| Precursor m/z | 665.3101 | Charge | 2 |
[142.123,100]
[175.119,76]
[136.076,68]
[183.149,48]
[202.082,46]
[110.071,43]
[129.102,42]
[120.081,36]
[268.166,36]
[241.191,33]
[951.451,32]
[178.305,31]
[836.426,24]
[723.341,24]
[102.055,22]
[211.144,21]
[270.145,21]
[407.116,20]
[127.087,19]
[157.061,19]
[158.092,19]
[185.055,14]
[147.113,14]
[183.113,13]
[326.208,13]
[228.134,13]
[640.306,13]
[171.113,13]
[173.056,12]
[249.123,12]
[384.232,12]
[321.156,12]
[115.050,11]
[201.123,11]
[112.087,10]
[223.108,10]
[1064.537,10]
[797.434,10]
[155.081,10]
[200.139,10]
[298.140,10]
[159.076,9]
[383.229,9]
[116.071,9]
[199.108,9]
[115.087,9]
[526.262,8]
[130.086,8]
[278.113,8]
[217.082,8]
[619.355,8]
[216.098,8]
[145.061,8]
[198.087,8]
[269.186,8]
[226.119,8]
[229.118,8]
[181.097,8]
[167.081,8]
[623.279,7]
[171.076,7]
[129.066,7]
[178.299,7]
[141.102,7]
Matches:
#1 SNLDLM(ox)NTSYR, probability 90%
Theoretical neutral mass: 1328.6031 Da | Error: +1.9 ppm | Cleavages seen: 4 of 10 | From protein: 2-oxo-4-hydroxy-4-carboxy-5-ureidoimidazoline decarboxylase (O3P69_011517, A0AAW0T759) | Protein positions: 114-124 | Observed mass: 1328.606 Da
Fragment annotation: 175.12 (y1), 136.08 (imm Y), 202.08 (b2), 951.45 (y8-CH4SO), 836.43 (y7-CH4SO), 723.34 (y6-CH4SO), 158.09 (y1-NH3), 185.06 (b2-NH3), 640.31 (y5), 321.16 (y2-NH3), 112.09 (imm R-NH3), 1064.54 (y9-CH4SO), 298.14 (b3-NH3), 526.26 (y4), 623.28 (y5-NH3)

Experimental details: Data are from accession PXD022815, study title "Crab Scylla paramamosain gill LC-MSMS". This sample is of Scylla paramamosain origin. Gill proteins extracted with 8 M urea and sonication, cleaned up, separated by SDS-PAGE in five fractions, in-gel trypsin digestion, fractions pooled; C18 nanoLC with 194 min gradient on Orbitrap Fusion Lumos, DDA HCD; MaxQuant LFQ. The peptides result from digestion with trypsin. MS/MS on Orbitrap Fusion Lumos, fragmentation by HCD.